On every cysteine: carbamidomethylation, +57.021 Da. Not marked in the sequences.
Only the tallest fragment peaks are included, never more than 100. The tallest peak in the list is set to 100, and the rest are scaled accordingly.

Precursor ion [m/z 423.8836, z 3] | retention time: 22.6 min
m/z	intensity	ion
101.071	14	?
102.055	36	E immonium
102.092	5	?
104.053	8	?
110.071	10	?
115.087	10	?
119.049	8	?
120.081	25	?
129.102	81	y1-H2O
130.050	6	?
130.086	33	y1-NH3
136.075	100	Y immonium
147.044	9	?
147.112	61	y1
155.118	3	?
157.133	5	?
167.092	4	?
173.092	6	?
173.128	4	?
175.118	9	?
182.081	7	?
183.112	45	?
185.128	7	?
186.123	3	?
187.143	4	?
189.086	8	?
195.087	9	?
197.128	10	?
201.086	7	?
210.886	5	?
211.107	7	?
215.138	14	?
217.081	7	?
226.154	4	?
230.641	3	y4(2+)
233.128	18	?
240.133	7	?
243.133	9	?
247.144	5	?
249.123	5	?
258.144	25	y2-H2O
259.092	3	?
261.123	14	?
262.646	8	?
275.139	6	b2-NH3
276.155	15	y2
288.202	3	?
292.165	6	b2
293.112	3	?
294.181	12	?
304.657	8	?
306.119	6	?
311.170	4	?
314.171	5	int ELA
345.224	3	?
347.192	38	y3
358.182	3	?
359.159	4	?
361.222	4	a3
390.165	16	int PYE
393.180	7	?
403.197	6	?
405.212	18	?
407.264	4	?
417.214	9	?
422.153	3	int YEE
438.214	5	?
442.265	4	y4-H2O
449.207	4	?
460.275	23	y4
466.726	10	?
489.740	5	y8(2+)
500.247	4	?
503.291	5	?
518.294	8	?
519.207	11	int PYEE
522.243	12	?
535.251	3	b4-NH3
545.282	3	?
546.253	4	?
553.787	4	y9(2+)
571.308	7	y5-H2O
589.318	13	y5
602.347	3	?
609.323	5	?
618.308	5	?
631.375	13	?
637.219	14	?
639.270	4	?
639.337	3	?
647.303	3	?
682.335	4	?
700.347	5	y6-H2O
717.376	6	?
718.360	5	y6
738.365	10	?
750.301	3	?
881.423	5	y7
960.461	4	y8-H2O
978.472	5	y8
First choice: YKPYEELAEK
Chance of being right: 99%
Modified residues: none | Formula: C59H88N12O19 | Calculated monoisotopic mass: 1268.6289 Da | Backbone bonds with an ion: 9 of 9 | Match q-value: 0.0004 | Source protein: Hemicentin-2-like (LOC116286844, A0A6P8H9X0) | Precursor neutral mass: 1268.629 Da | Termini: one end was not made by the enzyme

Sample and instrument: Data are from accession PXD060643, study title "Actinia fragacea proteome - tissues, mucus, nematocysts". Organism: Actinia fragacea. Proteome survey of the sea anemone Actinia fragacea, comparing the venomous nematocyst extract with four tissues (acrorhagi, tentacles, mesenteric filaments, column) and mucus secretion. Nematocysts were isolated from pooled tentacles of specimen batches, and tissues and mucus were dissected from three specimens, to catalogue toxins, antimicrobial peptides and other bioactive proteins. Sample details: extract: SDT buffer protein extract, trypsin digest. Protease for the digest: trypsin. Acquired on Q Exactive HF.